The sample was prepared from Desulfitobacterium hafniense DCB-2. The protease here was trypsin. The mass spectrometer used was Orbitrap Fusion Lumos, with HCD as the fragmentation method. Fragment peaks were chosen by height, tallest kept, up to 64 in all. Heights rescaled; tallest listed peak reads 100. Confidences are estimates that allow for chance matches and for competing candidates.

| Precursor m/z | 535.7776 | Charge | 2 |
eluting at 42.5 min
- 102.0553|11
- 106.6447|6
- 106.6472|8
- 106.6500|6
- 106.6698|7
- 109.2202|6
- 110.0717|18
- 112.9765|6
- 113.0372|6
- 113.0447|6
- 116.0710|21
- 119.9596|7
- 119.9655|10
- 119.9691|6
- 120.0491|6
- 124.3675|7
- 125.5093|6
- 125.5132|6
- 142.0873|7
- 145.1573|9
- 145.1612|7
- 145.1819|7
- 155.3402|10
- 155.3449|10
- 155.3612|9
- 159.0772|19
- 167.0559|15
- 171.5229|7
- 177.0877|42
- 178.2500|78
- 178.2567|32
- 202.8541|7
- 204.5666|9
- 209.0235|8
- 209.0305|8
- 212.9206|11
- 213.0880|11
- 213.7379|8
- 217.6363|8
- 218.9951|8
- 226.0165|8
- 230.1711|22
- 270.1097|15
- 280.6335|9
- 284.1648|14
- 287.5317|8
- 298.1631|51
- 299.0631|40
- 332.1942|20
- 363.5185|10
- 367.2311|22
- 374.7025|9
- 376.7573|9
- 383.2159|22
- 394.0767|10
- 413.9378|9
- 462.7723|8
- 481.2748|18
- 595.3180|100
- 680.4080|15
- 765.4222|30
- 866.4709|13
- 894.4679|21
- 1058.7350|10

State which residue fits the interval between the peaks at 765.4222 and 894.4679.
The gap comes to 129.0457. The residue that fits is glutamate (E), residue mass 129.0426.

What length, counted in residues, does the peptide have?
Residues: 9.

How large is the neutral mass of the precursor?
By the relation M = (m/z − 1.00728) × 2, M is 1069.541 Da.

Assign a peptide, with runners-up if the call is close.
(+229.16)-HGGNLGETG [fairly confident, 95%]

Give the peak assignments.
imm. E 102.0553; imm. H 110.0717; y2-H2O 159.0772; y2 177.0877; tag ion 230.1711; b4²⁺ 298.1631; b1 367.2311; b6-NH3²⁺ 374.7025; b6²⁺ 383.2159; b3 481.2748; b4 595.3180; b6 765.4222; a7 866.4709; b7 894.4679